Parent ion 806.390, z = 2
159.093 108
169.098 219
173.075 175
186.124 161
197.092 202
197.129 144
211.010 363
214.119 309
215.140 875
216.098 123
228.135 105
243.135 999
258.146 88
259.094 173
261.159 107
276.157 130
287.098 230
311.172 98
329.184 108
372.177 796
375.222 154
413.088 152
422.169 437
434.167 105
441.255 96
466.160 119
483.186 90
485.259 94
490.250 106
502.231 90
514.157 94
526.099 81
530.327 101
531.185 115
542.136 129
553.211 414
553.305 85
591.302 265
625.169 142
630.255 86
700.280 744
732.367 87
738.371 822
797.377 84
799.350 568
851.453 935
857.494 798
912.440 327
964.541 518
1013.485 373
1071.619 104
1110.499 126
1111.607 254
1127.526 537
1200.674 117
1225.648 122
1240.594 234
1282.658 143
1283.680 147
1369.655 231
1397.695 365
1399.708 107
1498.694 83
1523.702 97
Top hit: IEEINTLVFMC[+57.0215]DK
Probability correct: 0.90
Theoretical neutral mass: 1610.7684 Da
Bonds covered: 10 of 12
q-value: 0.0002
Measured neutral mass: 1610.765 Da
Order taken from the database: C11-K13
Assignments: 215.140 a2, 216.098 NT internal, 228.135 IN internal, 243.135 b2, 259.094 EE internal, 311.172 INT-H2O internal, 329.184 INT internal, 372.177 b3, 422.169 y3, 485.259 b4, 553.211 y4, 700.280 y5, 799.350 y6, 912.440 y7, 1013.485 y8, 1110.499 y9-NH3, 1127.526 y9, 1240.594 y10, 1369.655 y11, 1498.694 y12
Likely also present: VNNGNFIIFTDVEK, charge 2, m/z 805.42; its peaks: 214.119 b2, 276.157 y2, 375.222 y3, 490.250 y4, 591.302 y5, 738.371 y6, 851.453 y7, 964.541 y8, 1111.607 y9, 1225.648 y10

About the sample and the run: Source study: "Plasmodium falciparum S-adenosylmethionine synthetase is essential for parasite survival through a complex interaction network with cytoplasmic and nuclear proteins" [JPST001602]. Sample conditions: organism: Plasmodium falciparum; strain: NF54; extract: streptavidin pull-down of biotinylated proteins; method: nanoLC-MS/MS Orbitrap Exploris 480 DDA positive mode. Cleaved with trypsin. Fragmentation mode: HCD.